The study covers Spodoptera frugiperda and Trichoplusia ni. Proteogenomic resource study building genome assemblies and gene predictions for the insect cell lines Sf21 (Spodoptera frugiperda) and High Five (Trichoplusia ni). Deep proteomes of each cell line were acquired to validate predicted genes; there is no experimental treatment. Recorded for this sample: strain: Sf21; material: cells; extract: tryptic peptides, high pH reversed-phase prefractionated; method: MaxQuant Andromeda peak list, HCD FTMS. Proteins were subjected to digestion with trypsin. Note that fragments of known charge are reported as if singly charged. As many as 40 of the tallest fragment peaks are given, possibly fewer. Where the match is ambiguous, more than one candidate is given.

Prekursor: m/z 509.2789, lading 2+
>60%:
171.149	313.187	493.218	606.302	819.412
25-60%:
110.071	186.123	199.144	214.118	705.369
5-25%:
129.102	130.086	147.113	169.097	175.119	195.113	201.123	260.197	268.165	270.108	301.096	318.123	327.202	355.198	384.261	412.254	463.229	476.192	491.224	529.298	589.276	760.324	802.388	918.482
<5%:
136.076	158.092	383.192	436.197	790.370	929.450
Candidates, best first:
* VVNVLGTC(cam)R - very strong, 99%
Modifications: carbamidomethylation on C8
Precursor mass error: -0.4 ppm
Share of listed intensity explained: 72%
Bonds covered: 7 of 8
Precursor neutral mass: 1016.543 Da
Fragment matches: {"171.149": "a2", "819.412": "y7", "606.302": "y5", "493.218": "y4", "313.187": "b3", "199.144": "b2", "186.123": "int. VN-CO", "214.118": "int. VN", "705.369": "y6", "175.119": "y1", "802.388": "y7-NH3", "318.123": "y2-NH3", "918.482": "y8", "589.276": "y5-NH3", "476.192": "y4-NH3", "384.261": "a4", "327.202": "int. NVL", "412.254": "b4", "158.092": "y1-NH3", "436.197": "y3"}